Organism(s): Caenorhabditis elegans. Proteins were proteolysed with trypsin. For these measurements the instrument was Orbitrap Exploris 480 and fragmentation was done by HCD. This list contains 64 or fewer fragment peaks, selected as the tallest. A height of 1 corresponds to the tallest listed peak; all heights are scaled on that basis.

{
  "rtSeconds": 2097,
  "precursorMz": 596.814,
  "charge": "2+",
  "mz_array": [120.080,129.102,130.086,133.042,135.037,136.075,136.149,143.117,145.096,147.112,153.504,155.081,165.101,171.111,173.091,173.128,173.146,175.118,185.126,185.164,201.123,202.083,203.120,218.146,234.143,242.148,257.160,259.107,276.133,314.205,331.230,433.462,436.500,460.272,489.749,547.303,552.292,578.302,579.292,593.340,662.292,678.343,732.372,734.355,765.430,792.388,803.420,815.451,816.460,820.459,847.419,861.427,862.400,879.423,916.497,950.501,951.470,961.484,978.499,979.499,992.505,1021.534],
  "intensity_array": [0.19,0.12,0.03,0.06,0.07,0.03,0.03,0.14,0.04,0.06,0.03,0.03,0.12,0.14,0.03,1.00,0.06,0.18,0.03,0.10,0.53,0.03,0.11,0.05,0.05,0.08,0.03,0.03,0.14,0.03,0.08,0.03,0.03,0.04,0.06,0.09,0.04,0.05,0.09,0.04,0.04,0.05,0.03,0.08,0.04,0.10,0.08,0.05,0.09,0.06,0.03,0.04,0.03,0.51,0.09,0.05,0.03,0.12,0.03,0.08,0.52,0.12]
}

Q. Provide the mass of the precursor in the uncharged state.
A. 1191.613 Da, calculated as (m/z − 1.00728) × 2.

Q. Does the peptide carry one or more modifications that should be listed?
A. Negative.

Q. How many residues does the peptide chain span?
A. A total of 11 residues.

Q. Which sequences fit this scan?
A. TVISNMSEIAK
Confidence in the match: 99%
Close rivals: nothing close

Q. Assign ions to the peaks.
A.
129.10 → y1-18
130.09 → y1-17
147.11 → y1
173.13 → a2
185.13 → int IA
201.12 → b2
202.08 → int SN
218.15 → y2
314.21 → b3
331.23 → y3
460.27 → y4
547.30 → y5
678.34 → y6
792.39 → y7
862.40 → b8
879.42 → y8
992.51 → y9

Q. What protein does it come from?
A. Eukaryotic translation initiation factor 5 (C37C3.2, Q22918), residues 34 to 44.